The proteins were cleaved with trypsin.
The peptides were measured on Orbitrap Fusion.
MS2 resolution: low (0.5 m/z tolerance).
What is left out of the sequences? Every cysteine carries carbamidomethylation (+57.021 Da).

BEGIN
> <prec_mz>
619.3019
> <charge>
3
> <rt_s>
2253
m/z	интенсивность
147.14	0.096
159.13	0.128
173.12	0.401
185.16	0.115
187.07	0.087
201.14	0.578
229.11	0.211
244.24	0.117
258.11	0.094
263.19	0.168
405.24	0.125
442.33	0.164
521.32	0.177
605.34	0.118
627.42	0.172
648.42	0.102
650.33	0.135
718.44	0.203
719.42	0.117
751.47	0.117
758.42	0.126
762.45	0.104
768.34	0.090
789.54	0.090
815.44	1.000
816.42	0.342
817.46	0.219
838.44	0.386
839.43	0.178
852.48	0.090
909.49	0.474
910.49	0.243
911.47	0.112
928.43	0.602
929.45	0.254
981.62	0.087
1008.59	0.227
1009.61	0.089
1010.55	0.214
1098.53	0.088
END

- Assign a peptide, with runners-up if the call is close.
  SLFEQIQTASTEMQSR
Chance of being right: 99%

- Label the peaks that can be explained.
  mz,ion
521.32,y(4)+
650.33,y(5)+
751.47,y(6)+
838.44,y(7)+
909.49,y(8)+
1010.55,y(9)+
201.14,b(2)+
605.34,b(5)+
718.44,b(6)+
244.24,y(2)-H2O+
173.12,a(2)+
719.42,b(6)+ M+1
839.43,y(7)+ M+1
910.49,y(8)+ M+1

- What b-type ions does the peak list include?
  b2, b5 and b6.

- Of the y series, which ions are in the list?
  y4, y5, y6, y7, y8 and y9.

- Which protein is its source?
  Uncharacterized protein (Nmar_1595, A9A613), residues 26 to 41.

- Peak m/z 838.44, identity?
  For m/z 838.44, the assignment is y(7)+: the last 7 residues (STEMQSR), charge 1+.